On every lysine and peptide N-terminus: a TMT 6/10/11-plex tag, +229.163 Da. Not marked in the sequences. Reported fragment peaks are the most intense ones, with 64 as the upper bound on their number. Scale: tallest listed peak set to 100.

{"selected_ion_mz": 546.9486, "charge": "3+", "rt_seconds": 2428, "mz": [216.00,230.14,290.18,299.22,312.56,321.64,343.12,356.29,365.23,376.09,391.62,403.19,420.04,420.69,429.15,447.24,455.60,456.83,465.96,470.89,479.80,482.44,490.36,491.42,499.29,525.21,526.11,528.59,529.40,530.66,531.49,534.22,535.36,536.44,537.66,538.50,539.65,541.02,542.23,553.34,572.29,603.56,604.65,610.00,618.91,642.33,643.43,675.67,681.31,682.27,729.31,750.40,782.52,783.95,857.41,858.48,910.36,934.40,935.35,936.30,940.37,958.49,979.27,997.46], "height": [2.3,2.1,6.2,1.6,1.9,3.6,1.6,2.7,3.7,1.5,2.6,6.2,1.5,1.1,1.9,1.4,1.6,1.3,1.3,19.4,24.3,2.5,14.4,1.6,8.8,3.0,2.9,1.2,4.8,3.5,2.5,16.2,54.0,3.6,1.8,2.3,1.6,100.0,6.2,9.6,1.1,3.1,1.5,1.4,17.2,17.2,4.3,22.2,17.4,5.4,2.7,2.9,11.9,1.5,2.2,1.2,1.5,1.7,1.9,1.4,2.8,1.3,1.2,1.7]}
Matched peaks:
* 290.18 = y2 +DR
* 403.19 = y3 +L
* 534.22 = y4 +M
* 681.31 = y5 +F
* 782.52 = y6 +T
* 391.62 = y6 2+
* 997.46 = y8 +SQ
* 499.29 = y8 2+
* 642.33 = b4
* 729.31 = b5 +S
* 857.41 = b6 +Q
* 958.49 = b7 +T
* 479.80 = b7 2+
* 553.34 = b8 2+ +F
* 618.91 = b9 2+ +M
* 675.67 = b10 2+ +L
* 490.36 = y8-H2O 2+
* 525.21 = b3-H2O
* 470.89 = b7-H2O 2+
* 541.02 = prec-H2O 3+
* 643.43 = b4 M+1
* 682.27 = y5 M+1
* 858.48 = b6 M+1
First choice: DPTVSQTFMLDR
Posterior probability: 99%
Mass error: -2.8 ppm | Share of listed intensity explained: 69% | Bonds covered: 7 of 11 | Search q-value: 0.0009 | From protein: General transcription factor 3C polypeptide 4 (GTF3C4, Q9UKN8) | Location: 138-149 | Organism: Homo sapiens | Observed mass: 1637.824 Da | Residues whose order the peaks leave open: D1-V4, D11-R12

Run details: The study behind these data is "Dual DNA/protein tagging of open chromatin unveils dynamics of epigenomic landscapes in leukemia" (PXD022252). The sample was sourced from Homo sapiens. Conditions of this sample: material: nuclear lysate; extract: streptavidin enrichment of biotin-tagged chromatin proteins. Digestion: trypsin. Run on LTQ Orbitrap, fragmented with CID. Fragment m/z values are accurate only to about 0.5.